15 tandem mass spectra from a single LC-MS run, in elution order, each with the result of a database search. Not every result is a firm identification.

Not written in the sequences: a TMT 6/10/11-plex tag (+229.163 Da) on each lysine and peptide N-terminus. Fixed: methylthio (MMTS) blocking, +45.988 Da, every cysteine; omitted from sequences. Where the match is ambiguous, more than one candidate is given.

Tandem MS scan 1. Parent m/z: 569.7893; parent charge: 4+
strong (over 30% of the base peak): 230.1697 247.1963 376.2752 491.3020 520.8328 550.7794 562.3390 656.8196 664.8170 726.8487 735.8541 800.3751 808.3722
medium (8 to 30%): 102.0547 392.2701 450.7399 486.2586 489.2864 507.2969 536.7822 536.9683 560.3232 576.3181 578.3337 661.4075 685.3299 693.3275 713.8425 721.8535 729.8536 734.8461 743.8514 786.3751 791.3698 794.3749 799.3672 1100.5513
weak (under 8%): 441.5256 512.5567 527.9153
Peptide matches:
1. QREEQAEP[Oxidation]DGTEVADK: 70%
Explained peaks: {"376.28": "y1+", "491.30": "y2+", "562.34": "y3+", "661.41": "y4+", "450.74": "b5++", "486.26": "b6++", "1100.55": "b7+", "550.78": "b7++", "664.82": "b9++", "693.33": "b10++", "743.85": "b11++", "808.37": "b12++", "734.85": "b11-H2O++", "799.37": "b12-H2O++", "102.05": "imm E", "230.17": "whole tag"}

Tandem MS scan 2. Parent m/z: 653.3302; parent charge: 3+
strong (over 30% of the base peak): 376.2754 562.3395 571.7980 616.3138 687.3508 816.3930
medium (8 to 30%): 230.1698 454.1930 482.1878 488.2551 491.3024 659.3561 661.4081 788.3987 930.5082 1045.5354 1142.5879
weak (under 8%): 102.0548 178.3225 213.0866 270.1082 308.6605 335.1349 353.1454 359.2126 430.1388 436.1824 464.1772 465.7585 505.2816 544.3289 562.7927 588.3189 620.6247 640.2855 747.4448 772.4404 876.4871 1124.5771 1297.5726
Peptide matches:
1. EEQAEPDGT[Dehydrated]EVADK: 40%
2. EEQAEPDGTE[Dehydrated]VADK: 40%
The site of the modification is ambiguous.
Explained peaks under the best match: {"376.28": "y1+", "491.30": "y2+", "562.34": "y3+", "661.41": "y4+", "930.51": "y7+", "465.76": "y7++", "1045.54": "y8+", "1142.59": "y9+", "571.80": "y9++", "359.21": "b1+", "488.26": "b2+", "616.31": "b3+", "687.35": "b4+", "816.39": "b5+", "1297.57": "b10+", "544.33": "y3-H2O+", "772.44": "y5-H2O+", "1124.58": "y9-H2O+", "562.79": "y9-H2O++", "588.32": "a3+", "659.36": "a4+", "788.40": "a5+", "213.09": "PD internal", "270.11": "PDG internal", "353.15": "PDGT[Dehydrated] internal", "482.19": "PDGT[Dehydrated]E internal", "102.05": "imm E", "230.17": "whole tag"}

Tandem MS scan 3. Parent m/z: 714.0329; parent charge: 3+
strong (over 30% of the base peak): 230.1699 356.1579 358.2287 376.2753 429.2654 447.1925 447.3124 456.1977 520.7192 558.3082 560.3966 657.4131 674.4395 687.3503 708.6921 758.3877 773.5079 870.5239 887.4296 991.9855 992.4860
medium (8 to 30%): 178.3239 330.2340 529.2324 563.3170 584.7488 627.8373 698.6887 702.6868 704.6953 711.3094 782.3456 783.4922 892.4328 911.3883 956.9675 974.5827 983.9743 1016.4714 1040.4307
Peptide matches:
1. QAEEAEEQSNVNLAK, carrying a sodium ion in place of a proton (+21.982 Da) at an undetermined site: 90%
Explained peaks: {"376.28": "y1+", "447.31": "y2+", "560.40": "y3+", "674.44": "y4+", "773.51": "y5+", "974.58": "y7+", "358.23": "b1+", "429.27": "b2+", "558.31": "b3+", "687.35": "b4+", "758.39": "b5+", "887.43": "b6+", "657.41": "y4-NH3+", "870.52": "y6-NH3+", "330.23": "a1+", "230.17": "whole tag"}

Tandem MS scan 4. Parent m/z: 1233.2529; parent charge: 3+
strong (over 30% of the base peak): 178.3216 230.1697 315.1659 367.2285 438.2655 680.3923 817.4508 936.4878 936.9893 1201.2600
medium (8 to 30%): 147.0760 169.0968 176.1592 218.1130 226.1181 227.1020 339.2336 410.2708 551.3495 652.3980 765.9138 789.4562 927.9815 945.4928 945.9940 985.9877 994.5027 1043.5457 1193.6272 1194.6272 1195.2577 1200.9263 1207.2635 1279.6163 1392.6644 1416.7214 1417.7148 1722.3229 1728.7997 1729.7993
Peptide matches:
1. HALEHPEPESEQN[Deamidated]GLERPGS[Phospho]GRETPQPIPAQ: 90%
Chemical formula: C151[13C]4H243N45[15N]O57P | Bonds covered: 11 of 30
Explained peaks: {"147.08": "y1+", "218.11": "y2+", "315.17": "y3+", "1193.63": "y11+", "367.23": "b1+", "438.27": "b2+", "551.35": "b3+", "680.39": "b4+", "817.45": "b5+", "1043.55": "b7+", "1728.80": "b13+", "1416.72": "y14-H3PO4+", "936.49": "y18-H3PO4++", "339.23": "a1+", "410.27": "a2+", "652.40": "a4+", "789.46": "a5+", "169.10": "PA internal", "226.12": "PQ internal", "227.10": "PE internal", "230.17": "whole tag", "936.99": "y18-H3PO4++ iso1", "1194.63": "y11+ iso1", "1417.71": "y14-H3PO4+ iso1", "1729.80": "b13+ iso1"}

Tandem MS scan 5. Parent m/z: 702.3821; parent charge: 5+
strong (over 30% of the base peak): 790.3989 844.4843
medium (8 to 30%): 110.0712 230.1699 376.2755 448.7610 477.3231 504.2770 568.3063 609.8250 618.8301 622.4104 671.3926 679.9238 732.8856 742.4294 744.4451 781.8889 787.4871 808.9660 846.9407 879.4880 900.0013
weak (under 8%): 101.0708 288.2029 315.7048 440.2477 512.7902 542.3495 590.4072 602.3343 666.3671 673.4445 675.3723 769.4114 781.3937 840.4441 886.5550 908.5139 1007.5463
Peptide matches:
1. ALQEAHQQTLDDLQAEEDKVNT[Dehydrated]LTK: 90%
Chemical formula: C143[13C]12H254N37[15N]3O51 | Bonds covered: 22 of 24
Explained peaks: {"376.28": "y1+", "477.32": "y2+", "590.41": "y3+", "673.44": "y4+", "787.49": "y5+", "886.56": "y6+", "622.41": "y7++", "679.92": "y8++", "744.45": "y9++", "808.97": "y10++", "844.48": "y11++", "908.51": "y12++", "542.35": "b3+", "671.39": "b4+", "742.43": "b5+", "879.49": "b6+", "440.25": "b6++", "1007.55": "b7+", "504.28": "b7++", "568.31": "b8++", "618.83": "b9++", "675.37": "b10++", "732.89": "b11++", "790.40": "b12++", "846.94": "b13++", "900.00": "y12-NH3++", "609.83": "b9-H2O++", "666.37": "b10-H2O++", "781.39": "b12-H2O++", "781.89": "b12-NH3++", "602.33": "EDK internal", "101.07": "imm Q", "110.07": "imm H", "230.17": "whole tag"}

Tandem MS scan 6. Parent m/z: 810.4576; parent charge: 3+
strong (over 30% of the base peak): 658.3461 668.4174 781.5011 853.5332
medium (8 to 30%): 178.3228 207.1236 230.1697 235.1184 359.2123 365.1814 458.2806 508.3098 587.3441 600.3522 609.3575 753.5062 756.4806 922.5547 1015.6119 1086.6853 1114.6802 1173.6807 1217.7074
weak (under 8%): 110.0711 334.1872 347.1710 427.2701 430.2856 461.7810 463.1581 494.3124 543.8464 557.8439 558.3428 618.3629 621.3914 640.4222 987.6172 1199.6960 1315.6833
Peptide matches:
1. EVPLLPHVPPTS[Phospho]PPKSPV: 95%
Chemical formula: C105[13C]8H184N23[15N]2O31P | Bonds covered: 8 of 17
Explained peaks: {"756.48": "y5+", "853.53": "y6+", "427.27": "y6++", "1315.68": "y10+", "658.35": "y10++", "359.21": "b1+", "458.28": "b2+", "668.42": "b4+", "781.50": "b5+", "1015.61": "b7+", "508.31": "b7++", "1114.68": "b8+", "557.84": "b8++", "922.55": "y7-H3PO4+", "461.78": "y7-H3PO4++", "1217.71": "y10-H3PO4+", "609.36": "y10-H3PO4++", "430.29": "a2+", "640.42": "a4+", "753.51": "a5+", "987.62": "a7+", "1086.69": "a8+", "207.12": "PH-CO internal", "235.12": "PH internal", "334.19": "PHV internal", "463.16": "PPTS[Phospho] internal", "558.34": "PLLPH internal", "110.07": "imm H", "230.17": "whole tag"}

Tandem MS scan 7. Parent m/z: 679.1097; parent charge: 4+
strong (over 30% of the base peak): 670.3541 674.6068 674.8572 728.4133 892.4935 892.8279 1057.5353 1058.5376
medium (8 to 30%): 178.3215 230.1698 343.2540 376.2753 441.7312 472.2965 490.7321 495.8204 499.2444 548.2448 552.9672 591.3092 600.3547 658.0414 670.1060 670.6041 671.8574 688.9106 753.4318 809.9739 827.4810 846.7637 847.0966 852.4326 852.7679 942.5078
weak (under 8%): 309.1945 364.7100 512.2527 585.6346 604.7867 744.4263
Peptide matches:
1. LEQQVDDLEGSLEQEKK and a calcium ion in place of two protons (+37.947 Da), position not fixed by the fragments: 90%
Explained peaks: {"376.28": "y1+", "495.82": "y4++", "688.91": "y8++", "753.43": "y9++", "809.97": "y10++", "591.31": "y11+++", "1057.54": "y14++", "343.25": "b1+", "472.30": "b2+", "600.35": "b3+", "728.41": "b4+", "827.48": "b5+", "942.51": "b6+", "744.43": "y9-H2O++", "674.61": "prec-H2O++++", "674.86": "prec-NH3++++", "230.17": "whole tag"}

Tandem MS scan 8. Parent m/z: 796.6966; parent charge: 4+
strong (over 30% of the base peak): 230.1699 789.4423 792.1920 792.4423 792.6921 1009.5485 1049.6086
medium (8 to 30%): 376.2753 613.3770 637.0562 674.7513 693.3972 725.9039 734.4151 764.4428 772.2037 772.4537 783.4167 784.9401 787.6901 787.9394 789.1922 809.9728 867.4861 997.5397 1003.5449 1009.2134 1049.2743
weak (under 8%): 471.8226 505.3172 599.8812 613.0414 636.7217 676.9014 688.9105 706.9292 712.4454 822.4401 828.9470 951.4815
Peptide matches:
1. IKLEQQVDDLEGSLEQEKK, carrying a potassium ion in place of a proton (+37.956 Da) at an undetermined site: 40%
Explained peaks: {"376.28": "y1+", "688.91": "y8++", "809.97": "y10++", "471.82": "b4++", "599.88": "b6++", "706.93": "b8++", "783.42": "b9++", "792.19": "prec-H2O++++", "792.44": "prec-NH3++++", "230.17": "whole tag", "792.69": "prec-NH3++++ iso1"}

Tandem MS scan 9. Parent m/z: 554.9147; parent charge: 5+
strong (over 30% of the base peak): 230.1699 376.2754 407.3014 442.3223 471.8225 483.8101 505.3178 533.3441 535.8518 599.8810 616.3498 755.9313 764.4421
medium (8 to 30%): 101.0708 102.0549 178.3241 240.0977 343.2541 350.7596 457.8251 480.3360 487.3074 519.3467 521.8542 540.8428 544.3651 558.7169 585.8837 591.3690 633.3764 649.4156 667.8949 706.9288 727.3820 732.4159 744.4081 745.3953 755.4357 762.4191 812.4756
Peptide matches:
1. IKLEQQVDDLEGS[Dehydrated]LEQEK: 65%
2. IKLEQQVDDLE[Dehydrated]GSLEQEK: 10%
3. IKLEQQVDD[Dehydrated]LEGSLEQEK: 10%
The site of the modification is ambiguous.
Explained peaks under the best match: {"376.28": "y1+", "505.32": "y2+", "633.38": "y3+", "762.42": "y4+", "343.25": "b1+", "350.76": "b2++", "407.30": "b3++", "471.82": "b4++", "535.85": "b5++", "599.88": "b6++", "649.42": "b7++", "706.93": "b8++", "764.44": "b9++", "487.31": "y2-H2O+", "616.35": "y3-NH3+", "744.41": "y4-H2O+", "745.40": "y4-NH3+", "591.37": "b6-NH3++", "755.44": "b9-H2O++", "755.93": "b9-NH3++", "812.48": "b10-NH3++", "101.07": "imm Q", "102.05": "imm E", "230.17": "whole tag"}

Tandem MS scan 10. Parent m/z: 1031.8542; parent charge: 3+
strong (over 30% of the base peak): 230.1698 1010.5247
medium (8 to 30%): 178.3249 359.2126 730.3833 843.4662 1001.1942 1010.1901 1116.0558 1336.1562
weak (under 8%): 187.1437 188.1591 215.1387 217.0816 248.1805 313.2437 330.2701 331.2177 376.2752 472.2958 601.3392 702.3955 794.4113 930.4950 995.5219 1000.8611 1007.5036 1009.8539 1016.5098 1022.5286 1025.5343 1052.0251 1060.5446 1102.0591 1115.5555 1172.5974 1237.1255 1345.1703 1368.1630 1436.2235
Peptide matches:
1. ELEEISERLEEAGGATSAQ[Deamidated]IEMNK: 20%
2. ELEEISERLEEAGGATSAQIEMNK via the M+1 peak: 5%
The 1 Da shift has two readings: isotope or deamidation.
Explained peaks under the best match: {"376.28": "y1+", "359.21": "b1+", "472.30": "b2+", "601.34": "b3+", "730.38": "b4+", "843.47": "b5+", "930.50": "b6+", "1116.06": "b19++", "1172.60": "b20++", "1237.13": "b21++", "1007.50": "b17-NH3++", "331.22": "a1+", "230.17": "whole tag"}

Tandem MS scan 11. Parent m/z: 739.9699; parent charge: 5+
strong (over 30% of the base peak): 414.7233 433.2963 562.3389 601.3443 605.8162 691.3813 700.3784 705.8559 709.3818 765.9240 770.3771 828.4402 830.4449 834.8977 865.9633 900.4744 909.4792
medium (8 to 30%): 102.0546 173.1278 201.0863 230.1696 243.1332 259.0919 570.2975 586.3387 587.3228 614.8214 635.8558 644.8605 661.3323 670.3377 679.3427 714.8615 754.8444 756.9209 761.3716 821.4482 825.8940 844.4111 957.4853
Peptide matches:
1. Q[Deamidated]IDQEKSELQAS[Phospho]LEEAEASLEHEEGK: 70%
2. QIDQ[Deamidated]EKSELQAS[Phospho]LEEAEASLEHEEGK: 10%
Explained peaks under the best match: {"433.30": "y2+", "562.34": "y3+", "691.38": "y4+", "828.44": "y5+", "414.72": "y5++", "957.49": "y6+", "614.82": "y9++", "679.34": "y10++", "714.86": "y11++", "587.32": "b3+", "601.34": "b6++", "644.86": "b7++", "709.38": "b8++", "765.92": "b9++", "605.82": "y9-H2O++", "670.34": "y10-H2O++", "705.86": "y11-H2O++", "770.38": "y12-H2O++", "834.90": "y13-H2O++", "570.30": "b3-NH3+", "635.86": "b7-H2O++", "700.38": "b8-H2O++", "756.92": "b9-H2O++", "201.09": "EA internal", "243.13": "EL internal", "259.09": "EE internal", "102.05": "imm E", "230.17": "whole tag"}

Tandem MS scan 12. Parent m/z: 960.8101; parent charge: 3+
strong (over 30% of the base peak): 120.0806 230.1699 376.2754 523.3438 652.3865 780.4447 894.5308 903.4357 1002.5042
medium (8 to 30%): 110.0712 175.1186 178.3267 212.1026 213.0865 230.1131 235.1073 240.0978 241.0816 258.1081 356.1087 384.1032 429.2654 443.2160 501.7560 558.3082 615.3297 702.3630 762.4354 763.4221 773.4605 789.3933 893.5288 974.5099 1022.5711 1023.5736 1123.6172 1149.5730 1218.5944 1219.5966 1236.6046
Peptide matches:
1. AGAEGSSNVFSMFDQTQ[Deamidated]IQEFK: 95%
Chemical formula: C121[13C]8H196N28[15N]2O42S | Bonds covered: 16 of 21
Explained peaks: {"376.28": "y1+", "523.34": "y2+", "652.39": "y3+", "780.44": "y4+", "893.53": "y5+", "1022.57": "y6+", "1123.62": "y7+", "429.27": "b3+", "558.31": "b4+", "615.33": "b5+", "702.36": "b6+", "789.39": "b7+", "903.44": "b8+", "1002.50": "b9+", "1149.57": "b10+", "1236.60": "b11+", "762.44": "y4-H2O+", "763.42": "y4-NH3+", "1218.59": "b11-H2O+", "974.51": "a9+", "212.10": "QT-H2O internal", "230.11": "QT internal", "235.11": "FS internal", "240.10": "QE-H2O internal", "258.11": "QE internal", "120.08": "imm F", "230.17": "whole tag", "894.53": "y5+ iso1", "1023.57": "y6+ iso1", "1219.60": "b11-H2O+ iso1"}

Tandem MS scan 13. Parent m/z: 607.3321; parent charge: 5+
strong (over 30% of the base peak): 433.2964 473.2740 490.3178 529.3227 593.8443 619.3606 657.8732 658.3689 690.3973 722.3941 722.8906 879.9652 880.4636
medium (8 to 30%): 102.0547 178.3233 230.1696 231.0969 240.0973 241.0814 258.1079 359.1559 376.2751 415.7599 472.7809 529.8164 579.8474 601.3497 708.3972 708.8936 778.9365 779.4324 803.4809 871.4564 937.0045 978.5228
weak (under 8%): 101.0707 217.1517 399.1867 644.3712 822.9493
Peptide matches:
1. ENKNLQ[Deamidated]QEISDLTEQIAEGGK: 50%
2. ENKN[Deamidated]LQQEISDLTEQIAEGGK: 40%
3. ENKNLQQ[Deamidated]EISDLTEQIAEGGK: 5%
The site of the modification is ambiguous.
Explained peaks under the best match: {"376.28": "y1+", "433.30": "y2+", "217.15": "y2++", "490.32": "y3+", "619.36": "y4+", "690.40": "y5+", "803.48": "y6+", "415.76": "b3++", "472.78": "b4++", "529.32": "b5++", "593.84": "b6++", "657.87": "b7++", "722.39": "b8++", "778.94": "b9++", "879.97": "b11++", "601.35": "y4-H2O+", "871.46": "b11-NH3++", "978.52": "b13-NH3++", "231.10": "TE internal", "258.11": "Q[Deamidated]Q internal", "359.16": "TEQ internal", "101.07": "imm Q", "102.05": "imm E", "230.17": "whole tag", "658.37": "b7++ iso1", "722.89": "b8++ iso1", "779.43": "b9++ iso1", "880.46": "b11++ iso1"}

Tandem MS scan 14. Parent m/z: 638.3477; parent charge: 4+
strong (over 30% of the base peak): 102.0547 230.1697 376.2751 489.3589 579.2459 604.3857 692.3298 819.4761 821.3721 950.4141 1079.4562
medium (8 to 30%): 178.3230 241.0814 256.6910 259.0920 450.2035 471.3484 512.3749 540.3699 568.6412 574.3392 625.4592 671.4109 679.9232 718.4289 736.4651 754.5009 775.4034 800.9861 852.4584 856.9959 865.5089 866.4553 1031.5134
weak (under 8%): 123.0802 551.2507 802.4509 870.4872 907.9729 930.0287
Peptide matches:
1. CAELEEELKTVTN[Ammonia-loss]NLK: 35%
2. CAELEEELKTVTNN[Ammonia-loss]LK: 35%
The site of the modification is ambiguous.
Explained peaks under the best match: {"376.28": "y1+", "489.36": "y2+", "679.92": "y8++", "736.47": "y9++", "800.99": "y10++", "865.51": "y11++", "930.03": "y12++", "450.20": "b2+", "579.25": "b3+", "692.33": "b4+", "821.37": "b5+", "950.41": "b6+", "1079.46": "b7+", "775.40": "b9++", "1031.51": "b14++", "471.35": "y2-H2O+", "671.41": "y8-NH3++", "857.00": "y11-NH3++", "866.46": "b11-H2O++", "551.25": "a3+", "241.08": "EE-H2O internal", "259.09": "EE internal", "102.05": "imm E", "230.17": "whole tag"}

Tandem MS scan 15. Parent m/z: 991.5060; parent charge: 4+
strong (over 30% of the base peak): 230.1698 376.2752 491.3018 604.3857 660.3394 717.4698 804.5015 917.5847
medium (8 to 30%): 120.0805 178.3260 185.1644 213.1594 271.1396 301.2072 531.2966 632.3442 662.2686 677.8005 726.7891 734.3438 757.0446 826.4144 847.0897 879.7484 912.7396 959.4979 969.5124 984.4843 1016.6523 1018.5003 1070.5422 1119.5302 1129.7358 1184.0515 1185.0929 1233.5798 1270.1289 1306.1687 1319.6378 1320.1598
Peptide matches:
1. ATEEPSGT[Phospho]GS[Phospho]DELIKSDQVN[Deamidated]GVLVLSLLDK: 50%
2. ATEEPSGT[Phospho]GS[Phospho]DELIKSDQ[Deamidated]VNGVLVLSLLDK: 15%
3. ATEEPS[Phospho]GTGS[Phospho]DELIKSDQVNGVLVLSLLDK via the M+1 peak: 15%
4. ATEEPSGT[Phospho]GS[Phospho]DELIKSDQVNGVLVLSLLDK via the M+1 peak: 5%
Explained peaks under the best match: {"376.28": "y1+", "491.30": "y2+", "604.39": "y3+", "717.47": "y4+", "804.50": "y5+", "917.58": "y6+", "1016.65": "y7+", "1129.74": "y8+", "301.21": "b1+", "531.30": "b3+", "660.34": "b4+", "826.41": "b6-H2O+", "984.48": "b8-H3PO4+", "1018.50": "b15-H3PO4++", "1119.53": "b17-H3PO4++", "632.34": "a4+", "185.16": "VL-CO internal", "213.16": "VL internal", "230.17": "whole tag"}

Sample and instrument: Source species: Mus musculus. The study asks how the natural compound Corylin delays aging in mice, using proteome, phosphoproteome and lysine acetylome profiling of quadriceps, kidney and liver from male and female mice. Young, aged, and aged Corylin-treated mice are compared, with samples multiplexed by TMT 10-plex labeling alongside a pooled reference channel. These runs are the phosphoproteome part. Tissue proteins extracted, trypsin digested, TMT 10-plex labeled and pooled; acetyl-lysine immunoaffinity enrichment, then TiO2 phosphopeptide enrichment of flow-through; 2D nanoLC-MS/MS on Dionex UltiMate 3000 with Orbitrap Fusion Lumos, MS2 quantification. Sample details: strain: C57BL/6J; material: quadriceps muscle; extract: TiO2 phosphopeptide enrichment (acetyl-lysine flow-through); sex: female; mixed groups: young, aged, aged + Corylin, pooled reference. Cleavage enzyme: trypsin. Note that the instrument was Orbitrap Fusion Lumos.